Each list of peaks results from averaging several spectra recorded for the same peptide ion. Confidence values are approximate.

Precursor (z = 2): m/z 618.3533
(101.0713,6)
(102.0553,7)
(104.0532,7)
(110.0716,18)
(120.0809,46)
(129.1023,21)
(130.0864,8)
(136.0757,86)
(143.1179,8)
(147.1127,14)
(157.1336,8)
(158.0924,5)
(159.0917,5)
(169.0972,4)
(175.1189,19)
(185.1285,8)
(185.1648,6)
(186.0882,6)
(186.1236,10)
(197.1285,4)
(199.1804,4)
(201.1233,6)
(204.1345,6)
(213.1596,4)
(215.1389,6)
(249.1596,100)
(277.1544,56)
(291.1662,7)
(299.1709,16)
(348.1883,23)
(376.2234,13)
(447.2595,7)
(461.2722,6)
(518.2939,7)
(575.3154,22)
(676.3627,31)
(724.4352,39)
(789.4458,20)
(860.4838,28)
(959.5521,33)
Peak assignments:
| m/z | ion |
|---|---|
| 129.1023 | y1-H2O |
| 130.0864 | y1-NH3 |
| 136.0757 | imm. Y |
| 147.1127 | y1 |
| 157.1336 | int. AL-CO |
| 185.1285 | int. AL |
| 185.1648 | int. IV-CO |
| 186.1236 | y2-H2O |
| 197.1285 | int. LT-H2O |
| 204.1345 | y2 |
| 213.1596 | int. IV |
| 215.1389 | int. LT |
| 249.1596 | a2 |
| 277.1544 | b2 |
| 291.1662 | y3 |
| 348.1883 | y4 |
| 376.2234 | b3 |
| 447.2595 | b4 |
| 461.2722 | y5 |
| 518.2939 | y6 |
| 575.3154 | y7 |
| 676.3627 | y8 |
| 789.4458 | y9 |
| 860.4838 | y10 |
| 959.5521 | y11 |
Putative peptide: YIVALTGGIGSGK
Match probability: 99%
Chemical formula: C56H94N14O17
Calculated monoisotopic mass: 1234.6921 Da
Intensity explained: 73%
Bonds covered: 11 of 12
Protein: Dephospho-CoA kinase (coaE, P0A6I9)
Location: 3-15
Taxon: Escherichia coli

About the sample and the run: Taxon: Escherichia coli. Fragmentation by HCD.